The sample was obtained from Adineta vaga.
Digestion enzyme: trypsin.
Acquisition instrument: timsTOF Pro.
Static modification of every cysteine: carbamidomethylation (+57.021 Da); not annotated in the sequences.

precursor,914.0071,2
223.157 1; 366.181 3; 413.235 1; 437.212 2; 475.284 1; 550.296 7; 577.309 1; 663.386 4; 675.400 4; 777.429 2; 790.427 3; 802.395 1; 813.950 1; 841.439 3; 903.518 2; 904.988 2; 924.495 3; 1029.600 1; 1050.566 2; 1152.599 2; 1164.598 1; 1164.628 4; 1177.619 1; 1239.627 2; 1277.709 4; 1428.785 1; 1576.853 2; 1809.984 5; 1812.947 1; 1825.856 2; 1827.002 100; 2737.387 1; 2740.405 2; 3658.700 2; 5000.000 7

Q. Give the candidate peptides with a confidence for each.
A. HIDAILNFLDSLNITK
Estimated confidence: firm

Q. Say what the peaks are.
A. {"y4": 475.284, "y6": 675.400, "y7": 790.427, "y8": 903.518, "y9": 1050.566, "y10": 1164.628, "y11": 1277.709, "y14": 1576.853, "b3": 366.181, "b4": 437.212, "b5": 550.296, "b6": 663.386, "b7": 777.429, "b8": 924.495, "b10": 1152.599, "b11": 1239.627, "a2": 223.157, "precursor-H2O 2+": 904.988, "precursor": 1827.002}

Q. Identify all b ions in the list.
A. b3, b4, b5, b6, b7, b8, b10 and b11.

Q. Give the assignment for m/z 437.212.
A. The ion b4 gives the peak at m/z 437.212; it corresponds to the first 4 residues (HIDA), charge 1+.